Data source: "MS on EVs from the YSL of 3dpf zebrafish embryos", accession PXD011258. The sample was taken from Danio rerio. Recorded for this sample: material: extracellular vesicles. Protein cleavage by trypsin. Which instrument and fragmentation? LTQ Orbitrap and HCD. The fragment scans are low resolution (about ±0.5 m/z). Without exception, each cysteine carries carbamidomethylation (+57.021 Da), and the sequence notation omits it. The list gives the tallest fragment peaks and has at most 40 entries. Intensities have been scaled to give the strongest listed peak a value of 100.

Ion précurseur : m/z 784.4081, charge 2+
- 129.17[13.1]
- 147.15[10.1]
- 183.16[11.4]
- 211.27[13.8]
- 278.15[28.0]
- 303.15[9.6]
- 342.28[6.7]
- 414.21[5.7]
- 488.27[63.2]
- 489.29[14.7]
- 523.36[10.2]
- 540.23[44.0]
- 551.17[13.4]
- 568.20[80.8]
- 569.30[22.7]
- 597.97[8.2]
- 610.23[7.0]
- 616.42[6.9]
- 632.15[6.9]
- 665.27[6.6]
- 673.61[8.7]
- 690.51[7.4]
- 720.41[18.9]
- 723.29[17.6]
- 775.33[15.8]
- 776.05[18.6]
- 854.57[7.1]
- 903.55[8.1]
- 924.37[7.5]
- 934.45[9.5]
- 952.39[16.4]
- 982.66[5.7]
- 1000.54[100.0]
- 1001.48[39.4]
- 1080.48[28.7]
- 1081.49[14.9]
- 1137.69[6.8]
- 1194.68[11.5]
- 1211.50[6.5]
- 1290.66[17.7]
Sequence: MGNAGHPSSLKPIMK, probability 99%
Modifications: none
Elemental formula: C67H114N20O19S2
Calculated mass: 1566.8011 Da
Matched intensity: 82%
Bonds covered: 10 of 14
Peptide ends: one end was not made by the enzyme
Stretches of unproven order: M1-G2, S8-L10, P12-I13
Peak assignments: 129.17: y1-H2O; 147.15: y1; 278.15: y2; 303.15: b3; 414.21: b5-NH3; 488.27: y4; 489.29: y4 isotope; 540.23: a6; 551.17: b6-NH3; 568.20: b6; 569.30: b6 isotope; 597.97: y11 2+; 616.42: y5; 665.27: b7; 690.51: y13 2+; 775.33: parent-H2O 2+; 903.55: y8; 924.37: a10; 934.45: b10-H2O; 952.39: b10; 982.66: y9-H2O; 1000.54: y9; 1001.48: y9 isotope; 1080.48: b11; 1081.49: b11 isotope; 1137.69: y10; 1194.68: y11; 1290.66: b13